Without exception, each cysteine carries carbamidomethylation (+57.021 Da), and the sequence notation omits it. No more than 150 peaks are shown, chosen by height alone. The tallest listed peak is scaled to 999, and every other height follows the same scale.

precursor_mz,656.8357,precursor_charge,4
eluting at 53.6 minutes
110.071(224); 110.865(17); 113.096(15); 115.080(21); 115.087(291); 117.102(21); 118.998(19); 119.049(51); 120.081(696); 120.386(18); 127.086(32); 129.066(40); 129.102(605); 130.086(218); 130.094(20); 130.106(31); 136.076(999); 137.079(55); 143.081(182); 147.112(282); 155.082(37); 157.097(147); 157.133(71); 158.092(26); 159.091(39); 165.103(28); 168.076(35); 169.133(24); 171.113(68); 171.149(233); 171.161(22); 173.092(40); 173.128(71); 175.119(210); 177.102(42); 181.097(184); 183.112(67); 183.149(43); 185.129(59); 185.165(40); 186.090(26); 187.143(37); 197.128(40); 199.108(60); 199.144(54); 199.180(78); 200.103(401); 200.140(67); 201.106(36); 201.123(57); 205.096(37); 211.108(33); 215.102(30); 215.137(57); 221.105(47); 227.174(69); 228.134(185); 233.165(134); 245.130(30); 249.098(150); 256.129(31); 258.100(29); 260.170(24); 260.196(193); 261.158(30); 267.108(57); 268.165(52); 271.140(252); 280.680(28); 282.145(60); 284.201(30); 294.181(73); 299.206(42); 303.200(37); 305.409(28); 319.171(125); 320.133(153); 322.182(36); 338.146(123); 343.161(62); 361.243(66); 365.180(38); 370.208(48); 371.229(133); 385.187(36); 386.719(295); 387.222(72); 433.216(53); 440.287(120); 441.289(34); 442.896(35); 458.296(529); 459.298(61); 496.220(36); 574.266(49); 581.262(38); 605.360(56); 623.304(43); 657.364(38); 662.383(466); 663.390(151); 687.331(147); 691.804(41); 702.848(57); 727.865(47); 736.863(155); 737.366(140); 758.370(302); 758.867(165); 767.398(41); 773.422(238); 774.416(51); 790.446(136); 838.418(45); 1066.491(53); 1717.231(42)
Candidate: (+43.01)-VGAVDADKHHSLGGQYGVQGFPTIK
Confidence: 85%
Modified residues: carbamylation on the N-terminus
Molecular formula: C116H178N34O36
Calculated mass: 2623.3143 Da
Explained intensity: 69%
Backbone bonds with an ion: 12 of 24
Protein: Protein disulfide-isomerase A6 (PDIA6, Q15084)
Species: Homo sapiens
Annotation:
136.08 → Imm-Y
120.08 → Imm-F
129.10 → y1-18
458.30 → y4
662.38 → y6
200.10 → b2
758.37 → b15(2+)
386.72 → y7-18(2+)
115.09 → a1
147.11 → y1
271.14 → b3
773.42 → y7-17
110.07 → Imm-H
130.09 → y1-17
260.20 → y2
228.13 → int. VQ
181.10 → int. PT-18
143.08 → b1
758.87 → b15(2+) iso1
663.39 → y6 iso1
157.10 → int. GV
790.45 → y7
440.29 → y4-18
294.18 → y5-18(2+)
387.22 → y7-18(2+) iso1
173.13 → int. SL-28
171.11 → int. AV
183.11 → int. SL-18
200.14 → int. VQ-28
361.24 → y3
343.16 → int. GAVD
459.30 → y4 iso1
199.11 → int. PT
201.12 → int. SL
215.14 → int. TI
605.36 → y5
137.08 → Imm-Y iso1
370.21 → b4
177.10 → int. GF-28
767.40 → y15-18(2+)
129.07 → int. GA
197.13 → int. TI-18
205.10 → int. GF
187.14 → int. TI-28
201.11 → b2 iso1
441.29 → y4-18 iso1
130.11 → y1-18 iso1
215.10 → int. VD
245.13 → int. FP

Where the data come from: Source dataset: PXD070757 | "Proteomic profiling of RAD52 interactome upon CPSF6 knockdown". Taxonomy: Homo sapiens. The sample: strain: HEK293T; material: cells; genotype: control shRNA; extract: anti-FLAG immunoprecipitation. Digest: trypsin. Instrument: Q Exactive, HCD.